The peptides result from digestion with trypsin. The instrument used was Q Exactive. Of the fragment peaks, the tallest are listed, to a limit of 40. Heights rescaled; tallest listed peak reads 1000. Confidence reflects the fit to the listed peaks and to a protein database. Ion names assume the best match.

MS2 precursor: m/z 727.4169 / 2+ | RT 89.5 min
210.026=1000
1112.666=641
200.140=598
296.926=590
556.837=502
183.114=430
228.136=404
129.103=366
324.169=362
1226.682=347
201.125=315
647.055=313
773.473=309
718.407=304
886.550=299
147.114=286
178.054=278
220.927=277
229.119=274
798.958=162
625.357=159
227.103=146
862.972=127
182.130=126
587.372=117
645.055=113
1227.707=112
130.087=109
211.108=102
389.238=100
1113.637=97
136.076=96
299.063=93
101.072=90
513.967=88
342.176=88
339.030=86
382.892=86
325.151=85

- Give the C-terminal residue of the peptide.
  K, that is, lysine.

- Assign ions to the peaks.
  a1 (101.072); y1-18 (129.103); y1-17 (130.087); y1 (147.114); internal LS-18 (183.114); a2 (200.140); internal LS (201.125); b2-17 (211.108); internal PE (227.103); b2 (228.136); b3-18 (324.169); b3-17 (325.151); b3 (342.176); y3 (389.238); y10^2 (556.837); y5 (587.372); internal PELSVV (625.357); precursor-18^2 (718.407); y7 (773.473); y8 (886.550); y10 (1112.666); y11 (1226.682)

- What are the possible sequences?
  QVNPELSVVVLEK, confident, 99%